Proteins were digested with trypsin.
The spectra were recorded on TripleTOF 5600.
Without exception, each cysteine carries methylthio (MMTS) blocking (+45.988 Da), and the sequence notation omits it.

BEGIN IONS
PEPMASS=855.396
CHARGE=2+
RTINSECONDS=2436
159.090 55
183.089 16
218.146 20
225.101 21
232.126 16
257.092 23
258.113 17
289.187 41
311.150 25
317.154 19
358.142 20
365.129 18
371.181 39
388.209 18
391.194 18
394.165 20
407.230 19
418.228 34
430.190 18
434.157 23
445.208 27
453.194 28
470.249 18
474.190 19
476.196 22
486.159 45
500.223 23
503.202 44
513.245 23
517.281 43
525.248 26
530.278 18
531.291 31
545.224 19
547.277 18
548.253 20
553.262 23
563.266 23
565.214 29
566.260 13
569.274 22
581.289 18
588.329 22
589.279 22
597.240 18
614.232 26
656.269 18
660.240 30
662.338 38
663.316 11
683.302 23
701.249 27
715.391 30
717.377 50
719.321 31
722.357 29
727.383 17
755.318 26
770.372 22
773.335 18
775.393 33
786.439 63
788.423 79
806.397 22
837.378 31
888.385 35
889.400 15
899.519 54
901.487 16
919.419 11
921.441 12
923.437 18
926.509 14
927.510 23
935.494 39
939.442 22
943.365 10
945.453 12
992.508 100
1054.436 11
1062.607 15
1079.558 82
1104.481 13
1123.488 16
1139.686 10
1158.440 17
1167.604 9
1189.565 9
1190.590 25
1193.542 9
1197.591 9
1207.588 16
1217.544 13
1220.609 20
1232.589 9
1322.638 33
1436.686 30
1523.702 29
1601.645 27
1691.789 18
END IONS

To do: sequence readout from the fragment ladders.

The precursor ion at m/z 855.396 carries charge 2+, so its neutral mass is 1708.777 Da.

Beginning at water plus a proton (19.018), read the y ions from the C-terminus:
y2 218.146: +199.128 = a gap that fits A + K (order open)
y3 289.187: +71.041 = A
y4 418.228: +129.041 = E
y6 588.329: +170.101 = a gap that fits A + V, or G + L/I (order open)
y7 717.377: +129.048 = E
y8 788.423: +71.046 = A
y9 935.494: +147.071 = F
y10 992.508: +57.014 = G
y11 1079.558: +87.050 = S
y13 1322.638: +243.080 = a gap that fits D + Q, or E + N (order open)
y14 1436.686: +114.048 = N
y15 1523.702: +87.016 = S
MH+ exceeds the last y ion by 186.08, corresponding to W

Result: WSN<gap 243.080>SGFAE<gap 170.101>EA<gap 199.128>, incomplete where a mass is shown.

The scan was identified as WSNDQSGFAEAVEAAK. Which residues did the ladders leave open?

DQ accounts for the 243.080 gap (calc. 243.086).
AV accounts for the 170.101 gap (calc. 170.106).
AK accounts for the 199.128 gap (calc. 199.132).
Peptide mass: 1708.769 Da (calculated).

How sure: confident, 99%
Matched peaks: 159.090 immonium W; 218.146 y2; 289.187 y3; 418.228 y4; 486.159 b4-17; 588.329 y6; 614.232 b5-17; 701.249 b6-17; 717.377 y7; 788.423 y8; 935.494 y9; 992.508 y10; 1079.558 y11; 1189.565 y12-18; 1190.590 y12-17; 1207.588 y12; 1322.638 y13; 1436.686 y14; 1523.702 y15